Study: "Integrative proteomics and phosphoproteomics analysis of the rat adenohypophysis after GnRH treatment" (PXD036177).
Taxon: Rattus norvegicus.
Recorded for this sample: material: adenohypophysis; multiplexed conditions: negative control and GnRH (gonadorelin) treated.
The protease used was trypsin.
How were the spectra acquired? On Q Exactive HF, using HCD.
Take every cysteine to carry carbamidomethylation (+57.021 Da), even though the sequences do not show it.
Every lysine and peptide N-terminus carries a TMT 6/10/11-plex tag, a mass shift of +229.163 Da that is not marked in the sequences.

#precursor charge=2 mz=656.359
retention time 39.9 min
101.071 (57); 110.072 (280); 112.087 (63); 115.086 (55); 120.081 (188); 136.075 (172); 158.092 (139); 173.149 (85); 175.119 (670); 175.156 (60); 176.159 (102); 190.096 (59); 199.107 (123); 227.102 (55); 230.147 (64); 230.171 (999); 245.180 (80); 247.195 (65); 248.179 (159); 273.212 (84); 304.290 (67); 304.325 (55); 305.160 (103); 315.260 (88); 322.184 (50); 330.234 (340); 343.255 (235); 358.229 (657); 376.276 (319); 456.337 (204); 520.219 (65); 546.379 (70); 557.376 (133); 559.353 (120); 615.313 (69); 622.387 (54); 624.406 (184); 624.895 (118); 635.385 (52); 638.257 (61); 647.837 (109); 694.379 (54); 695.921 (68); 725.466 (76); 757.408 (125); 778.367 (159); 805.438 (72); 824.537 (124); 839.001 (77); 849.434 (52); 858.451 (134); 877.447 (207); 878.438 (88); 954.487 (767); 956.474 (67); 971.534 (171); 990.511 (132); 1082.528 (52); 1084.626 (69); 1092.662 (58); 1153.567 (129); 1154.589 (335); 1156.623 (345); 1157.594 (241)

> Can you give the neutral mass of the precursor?
1310.703 Da, the result of (m/z minus 1.00728) times 2.

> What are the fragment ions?
101.071 = imm. Q, 112.087 = imm. R-NH3, 120.081 = imm. F, 136.075 = imm. Y, 158.092 = y1-NH3, 175.119 = y1, 230.171 = whole tag, 305.160 = y2-NH3, 322.184 = y2, 330.234 = a1, 358.229 = b1, 520.219 = PCYV internal, 615.313 = b3, 647.837 = prec-NH3(2+), 778.367 = b4, 877.447 = b5, 954.487 = y7, 990.511 = b6

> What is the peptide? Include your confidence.
QPCYVLFR
Estimated probability: 0.99
Could also be: nothing close

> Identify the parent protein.
Twinfilin-1 (Twf1, Q5RJR2), residues 65 to 72.

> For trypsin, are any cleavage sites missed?
It has none.

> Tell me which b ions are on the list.
b1, b3, b4, b5 and b6.

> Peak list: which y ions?
y1, y2 and y7.